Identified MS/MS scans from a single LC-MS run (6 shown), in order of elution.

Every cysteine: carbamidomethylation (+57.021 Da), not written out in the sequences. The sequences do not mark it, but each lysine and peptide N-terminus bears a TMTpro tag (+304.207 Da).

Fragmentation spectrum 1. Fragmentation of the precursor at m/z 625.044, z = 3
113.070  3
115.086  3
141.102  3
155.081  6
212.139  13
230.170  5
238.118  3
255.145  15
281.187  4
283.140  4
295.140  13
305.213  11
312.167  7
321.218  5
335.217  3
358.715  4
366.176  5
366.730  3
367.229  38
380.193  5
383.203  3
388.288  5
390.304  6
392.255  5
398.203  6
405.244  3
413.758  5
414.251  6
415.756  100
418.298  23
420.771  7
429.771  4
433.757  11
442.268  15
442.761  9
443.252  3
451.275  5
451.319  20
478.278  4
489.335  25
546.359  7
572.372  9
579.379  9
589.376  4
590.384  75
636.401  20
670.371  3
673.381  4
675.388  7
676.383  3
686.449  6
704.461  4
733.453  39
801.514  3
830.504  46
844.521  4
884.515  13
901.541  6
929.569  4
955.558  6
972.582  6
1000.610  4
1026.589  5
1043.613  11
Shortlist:
1) IATPR(+0.98)GAAPPGQK	90%
Marked peaks: 415.756 [y5^2], 590.384 [b3], 830.504 [y5], 733.453 [y4], 367.229 [y4^2], 489.335 [b2], 418.298 [b1], 636.401 [y3], 451.319 [y1], 255.145 [int(PR(+0.98))], 442.268 [b6-H2O^2], 884.515 [b6-NH3], 305.213 [whole tag], 1043.613 [b8], 442.761 [b6-NH3^2], 579.379 [y2], 572.372 [b3-H2O], 312.167 [int(PR(+0.98)G)], 901.541 [b6], 972.582 [b7], 955.558 [b7-NH3], 155.081 [int(PG)], 414.251 [b5-NH3^2], 390.304 [a1], 451.275 [b6^2], 1026.589 [b8-NH3], 380.193 [int(PPGQ)], 413.758 [b5-H2O^2], 283.140 [int(PGQ)], 358.715 [y4-NH3^2], 478.278 [b7-NH3^2], 844.521 [b5], 383.203 [int(PR(+0.98)GA)]

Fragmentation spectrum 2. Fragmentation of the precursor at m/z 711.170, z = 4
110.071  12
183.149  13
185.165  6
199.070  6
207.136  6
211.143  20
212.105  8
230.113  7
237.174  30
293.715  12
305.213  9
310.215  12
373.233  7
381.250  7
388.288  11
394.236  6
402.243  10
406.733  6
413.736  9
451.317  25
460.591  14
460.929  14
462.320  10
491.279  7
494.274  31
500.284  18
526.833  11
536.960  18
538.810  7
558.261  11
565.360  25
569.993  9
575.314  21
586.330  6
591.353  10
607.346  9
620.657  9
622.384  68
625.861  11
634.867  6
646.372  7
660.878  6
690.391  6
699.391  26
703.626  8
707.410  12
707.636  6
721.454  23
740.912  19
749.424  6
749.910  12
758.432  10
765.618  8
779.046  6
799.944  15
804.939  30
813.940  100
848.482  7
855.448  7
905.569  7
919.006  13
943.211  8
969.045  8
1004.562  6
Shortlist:
1) KVSEESETQPLVALVGNK picked at isotope +1	99%
Marked peaks: 813.940 [b9^2], 622.384 [y3], 804.939 [b9-H2O^2], 699.391 [b7^2], 451.317 [y1], 565.360 [y2], 721.454 [y4], 211.143 [int(PL)], 740.912 [b8-H2O^2], 183.149 [int(PL-CO)], 919.006 [b11^2], 749.910 [b8^2], 526.833 [b4^2], 625.861 [b6-H2O^2], 591.353 [b5^2], 305.213 [whole tag], 381.250 [int(PLVA)], 230.113 [int(TQ)], 905.569 [y6], 690.391 [b7-H2O^2], 634.867 [b6^2]

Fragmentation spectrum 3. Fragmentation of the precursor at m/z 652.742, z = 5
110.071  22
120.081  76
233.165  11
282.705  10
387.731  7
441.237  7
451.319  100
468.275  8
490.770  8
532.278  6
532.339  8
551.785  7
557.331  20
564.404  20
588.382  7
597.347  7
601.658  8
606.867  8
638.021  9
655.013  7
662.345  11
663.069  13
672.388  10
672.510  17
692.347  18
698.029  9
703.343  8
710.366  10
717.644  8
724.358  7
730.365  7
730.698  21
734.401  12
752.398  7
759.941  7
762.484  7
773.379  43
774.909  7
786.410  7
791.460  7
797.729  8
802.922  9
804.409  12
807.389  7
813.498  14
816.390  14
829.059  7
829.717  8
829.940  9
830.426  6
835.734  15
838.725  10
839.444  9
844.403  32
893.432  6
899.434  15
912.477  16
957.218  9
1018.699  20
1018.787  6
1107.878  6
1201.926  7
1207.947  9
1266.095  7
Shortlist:
1) LVRPEVDVMCTAFHDNEETFLK picked at isotope +1	99%
Marked peaks: 451.319 [y1], 120.081 [Imm-F], 773.379 [b17^3], 110.071 [Imm-H], 730.698 [b16^3 M+1], 557.331 [b7^2], 564.404 [y2], 692.347 [b15^3], 816.390 [b18^3], 672.388 [b9^2], 282.705 [y2^2], 710.366 [y9-NH3^2], 802.922 [b11^2], 829.940 [b12-NH3^2], 606.867 [b8^2], 752.398 [b10^2], 730.365 [b16^3], 1266.095 [b19-NH3^2]

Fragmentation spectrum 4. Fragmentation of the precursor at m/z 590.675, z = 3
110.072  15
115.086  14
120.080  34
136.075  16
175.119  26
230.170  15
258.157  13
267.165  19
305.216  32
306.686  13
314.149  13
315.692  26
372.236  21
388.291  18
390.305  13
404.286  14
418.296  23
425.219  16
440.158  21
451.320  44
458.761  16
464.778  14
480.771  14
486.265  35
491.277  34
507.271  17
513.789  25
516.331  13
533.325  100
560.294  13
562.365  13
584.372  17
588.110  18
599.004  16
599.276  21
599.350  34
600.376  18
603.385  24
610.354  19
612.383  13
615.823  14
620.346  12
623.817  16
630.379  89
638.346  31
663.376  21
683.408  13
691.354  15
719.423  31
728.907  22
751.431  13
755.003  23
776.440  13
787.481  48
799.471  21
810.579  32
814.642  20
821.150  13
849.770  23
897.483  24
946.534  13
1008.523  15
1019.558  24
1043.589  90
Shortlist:
1) LDPPPFSLIVET(-18.01)R	85%
Marked peaks: 533.325 [b2], 1043.589 [y9], 630.379 [b3], 486.265 [y4], 120.080 [Imm-F], 599.350 [y5], 305.216 [whole tag], 175.119 [y1], 513.789 [y9-NH3^2], 418.296 [b1], 799.471 [y7], 610.354 [y11-H2O^2], 258.157 [y2], 946.534 [y8], 390.305 [a1]

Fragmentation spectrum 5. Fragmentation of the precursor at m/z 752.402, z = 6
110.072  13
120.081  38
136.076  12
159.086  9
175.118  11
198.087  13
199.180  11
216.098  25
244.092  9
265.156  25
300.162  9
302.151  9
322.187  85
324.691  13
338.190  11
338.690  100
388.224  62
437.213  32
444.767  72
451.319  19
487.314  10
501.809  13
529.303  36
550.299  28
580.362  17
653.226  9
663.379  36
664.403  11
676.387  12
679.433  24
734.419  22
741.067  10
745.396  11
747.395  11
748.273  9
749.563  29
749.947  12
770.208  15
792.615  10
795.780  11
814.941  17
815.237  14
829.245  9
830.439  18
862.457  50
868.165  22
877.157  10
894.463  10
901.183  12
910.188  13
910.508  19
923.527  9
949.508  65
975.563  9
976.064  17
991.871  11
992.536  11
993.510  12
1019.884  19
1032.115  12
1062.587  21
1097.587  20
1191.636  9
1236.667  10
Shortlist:
1) SHFVLIAGEPLREPVIQHGPFVMNTNEEISQAILDFR picked at isotope +1	98%
Marked peaks: 338.690 [b3^2], 322.187 [y2], 444.767 [b5^2], 949.508 [y8], 388.224 [b4^2], 120.081 [Imm-F], 529.303 [b2], 663.379 [y5], 437.213 [y3], 550.299 [y4], 265.156 [b2^2], 216.098 [int(NT)], 734.419 [y6], 1062.587 [y9], 976.064 [b15^2 M+1], 110.072 [Imm-H], 198.087 [int(NT-H2O)], 991.871 [b24^3], 795.780 [b19^3], 175.118 [y1], 877.157 [b21^3], 302.151 [int(GPF)], 244.092 [int(NE)], 975.563 [b15^2], 1191.636 [y10]

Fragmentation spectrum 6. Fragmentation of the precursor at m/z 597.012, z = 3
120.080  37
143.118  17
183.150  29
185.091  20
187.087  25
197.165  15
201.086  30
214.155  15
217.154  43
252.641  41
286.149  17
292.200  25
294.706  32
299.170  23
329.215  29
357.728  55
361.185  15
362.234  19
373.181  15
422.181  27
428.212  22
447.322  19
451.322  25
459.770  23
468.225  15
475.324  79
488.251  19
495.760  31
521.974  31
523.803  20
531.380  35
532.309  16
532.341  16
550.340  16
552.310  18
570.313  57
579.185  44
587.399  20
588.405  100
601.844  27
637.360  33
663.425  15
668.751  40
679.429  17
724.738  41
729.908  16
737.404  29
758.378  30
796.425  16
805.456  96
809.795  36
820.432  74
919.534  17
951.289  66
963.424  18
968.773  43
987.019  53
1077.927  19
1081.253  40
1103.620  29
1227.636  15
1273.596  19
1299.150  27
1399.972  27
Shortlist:
1) GLLCGLGAGVAEAVVV	90%
Marked peaks: 588.405 [b3], 805.456 [b5], 475.324 [b2], 217.154 [y2], 1103.620 [b9], 362.234 [b1], 447.322 [a2]

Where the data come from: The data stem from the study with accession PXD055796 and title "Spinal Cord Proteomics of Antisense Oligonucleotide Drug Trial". The biological material was derived from Homo sapiens. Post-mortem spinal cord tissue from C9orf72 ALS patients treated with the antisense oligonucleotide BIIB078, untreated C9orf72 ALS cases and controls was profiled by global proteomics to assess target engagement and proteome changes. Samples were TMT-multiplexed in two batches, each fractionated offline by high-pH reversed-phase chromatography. Proteolysis was carried out with trypsin. Spectra were recorded on Orbitrap Astral using HCD fragmentation.